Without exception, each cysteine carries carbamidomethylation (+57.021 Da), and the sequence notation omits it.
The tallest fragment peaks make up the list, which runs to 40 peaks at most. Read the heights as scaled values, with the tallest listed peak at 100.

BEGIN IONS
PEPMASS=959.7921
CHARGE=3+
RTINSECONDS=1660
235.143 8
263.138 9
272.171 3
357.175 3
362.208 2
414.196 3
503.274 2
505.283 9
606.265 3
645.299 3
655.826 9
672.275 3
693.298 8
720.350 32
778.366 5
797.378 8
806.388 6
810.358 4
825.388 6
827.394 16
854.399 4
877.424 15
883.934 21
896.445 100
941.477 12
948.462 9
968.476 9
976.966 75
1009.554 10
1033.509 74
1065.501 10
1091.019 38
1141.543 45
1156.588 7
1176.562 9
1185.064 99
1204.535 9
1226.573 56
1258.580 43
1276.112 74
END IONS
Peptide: YVVM[Oxidation]STDLGELVDEGEDNRHKVEAR
Estimated probability: 99%
Mods: oxidation on M4
Elemental formula: C120H193N35O45S
Cleavages seen: 13 of 24
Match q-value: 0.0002
Order not shown by the fragments: Y1-V2, V12-D13, G15-D17, N18-R25
Peak labels:
y8: 1009.554
y8^2+: 505.283
y11^2+: 655.826
y12^2+: 720.350
y14^2+: 827.394
y15^2+: 883.934
y16^2+: 948.462
y17^2+: 976.966
y18^2+: 1033.509
y19^2+: 1091.019
y20^2+: 1141.543
y21^2+: 1185.064
y22^2+: 1258.580
b2: 263.138
b3: 362.208
y21-NH3^2+: 1176.562
y22-CH4SO^2+: 1226.573
a2: 235.143

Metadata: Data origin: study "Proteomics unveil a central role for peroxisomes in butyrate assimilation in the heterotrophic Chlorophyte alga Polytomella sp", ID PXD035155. The specimen is from Polytomella sp. SAG 198.80. Conditions of this sample: strain: SAG 198.80; material: cells; medium: HBP medium with butyrate (1 gC/L); time: exponential growth phase. Digestion was done with trypsin. Instrument used: Q Exactive HF.